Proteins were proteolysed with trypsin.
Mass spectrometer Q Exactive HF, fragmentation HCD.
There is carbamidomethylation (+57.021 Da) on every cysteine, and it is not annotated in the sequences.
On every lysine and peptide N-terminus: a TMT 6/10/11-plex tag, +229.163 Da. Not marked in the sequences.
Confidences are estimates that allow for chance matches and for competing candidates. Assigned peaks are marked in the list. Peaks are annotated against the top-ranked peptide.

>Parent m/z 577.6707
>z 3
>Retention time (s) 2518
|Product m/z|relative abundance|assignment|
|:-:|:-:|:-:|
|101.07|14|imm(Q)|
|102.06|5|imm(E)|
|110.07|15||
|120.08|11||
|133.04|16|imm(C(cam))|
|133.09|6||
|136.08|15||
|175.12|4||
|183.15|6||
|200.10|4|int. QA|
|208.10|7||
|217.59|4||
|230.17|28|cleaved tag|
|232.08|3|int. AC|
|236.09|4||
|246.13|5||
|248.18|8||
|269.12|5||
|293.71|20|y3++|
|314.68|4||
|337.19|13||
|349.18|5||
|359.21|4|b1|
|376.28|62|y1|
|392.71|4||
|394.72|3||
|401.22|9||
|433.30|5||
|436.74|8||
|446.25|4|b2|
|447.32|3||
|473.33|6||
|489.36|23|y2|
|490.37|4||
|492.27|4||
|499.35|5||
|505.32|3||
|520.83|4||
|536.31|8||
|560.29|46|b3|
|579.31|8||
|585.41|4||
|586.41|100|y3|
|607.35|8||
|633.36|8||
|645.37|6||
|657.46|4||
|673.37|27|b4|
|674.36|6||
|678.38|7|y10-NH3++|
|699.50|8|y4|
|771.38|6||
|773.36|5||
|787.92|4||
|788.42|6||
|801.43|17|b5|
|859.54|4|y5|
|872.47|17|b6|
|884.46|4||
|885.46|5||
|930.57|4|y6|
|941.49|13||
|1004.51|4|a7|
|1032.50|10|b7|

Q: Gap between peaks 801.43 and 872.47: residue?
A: The residue matching the gap of 71.04 is alanine (A), residue mass 71.04.

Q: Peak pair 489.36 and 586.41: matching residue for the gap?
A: Between the peaks lies a gap of 97.05, matching proline (P), for which the residue mass is 97.05.

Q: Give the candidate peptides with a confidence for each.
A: ESNIQACLPLK
Estimated confidence: 99%
Close rivals: n/a

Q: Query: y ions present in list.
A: y1, y2, y3, y4, y5 and y6.

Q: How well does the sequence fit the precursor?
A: Computed m/z 577.6674, giving +5.8 ppm error.